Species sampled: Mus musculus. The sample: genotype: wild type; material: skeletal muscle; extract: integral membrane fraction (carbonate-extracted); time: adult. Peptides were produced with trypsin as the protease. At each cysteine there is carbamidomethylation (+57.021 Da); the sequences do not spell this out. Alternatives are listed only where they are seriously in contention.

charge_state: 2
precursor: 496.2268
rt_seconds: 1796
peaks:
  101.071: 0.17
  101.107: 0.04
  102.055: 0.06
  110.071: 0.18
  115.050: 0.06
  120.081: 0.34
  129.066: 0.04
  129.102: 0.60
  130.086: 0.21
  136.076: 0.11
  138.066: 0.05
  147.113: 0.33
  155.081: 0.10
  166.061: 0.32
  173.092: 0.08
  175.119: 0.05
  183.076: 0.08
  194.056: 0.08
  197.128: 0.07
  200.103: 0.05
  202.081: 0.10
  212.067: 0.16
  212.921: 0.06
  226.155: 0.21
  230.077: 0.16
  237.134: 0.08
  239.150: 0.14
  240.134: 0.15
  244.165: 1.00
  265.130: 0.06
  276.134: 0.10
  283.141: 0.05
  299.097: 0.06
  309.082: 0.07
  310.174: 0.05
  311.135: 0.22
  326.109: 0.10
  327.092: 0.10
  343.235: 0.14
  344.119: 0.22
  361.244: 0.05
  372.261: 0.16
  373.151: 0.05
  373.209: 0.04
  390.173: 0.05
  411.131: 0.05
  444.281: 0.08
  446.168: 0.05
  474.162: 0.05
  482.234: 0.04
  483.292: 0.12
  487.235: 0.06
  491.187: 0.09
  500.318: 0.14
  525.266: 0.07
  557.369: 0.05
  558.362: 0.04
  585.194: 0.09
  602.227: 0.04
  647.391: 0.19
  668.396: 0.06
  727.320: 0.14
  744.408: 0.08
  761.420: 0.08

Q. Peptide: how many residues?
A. The peptide has 8 residues.

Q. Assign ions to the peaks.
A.
147.113  y1
310.174  y2
525.266  y4
727.320  y6
166.061  b1
265.130  b2
129.102  y1-H2O
130.086  y1-NH3
138.066  a1
237.134  a2
101.107  imm K
110.071  imm H
136.076  imm Y

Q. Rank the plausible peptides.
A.
#1 (fo)-HVSDTNYK [probable]

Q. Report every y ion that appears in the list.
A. y1, y2, y4 and y6.

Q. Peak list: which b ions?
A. b1 and b2.

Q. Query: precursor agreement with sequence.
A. Theoretical m/z = 496.2276, thus error = -1.6 ppm.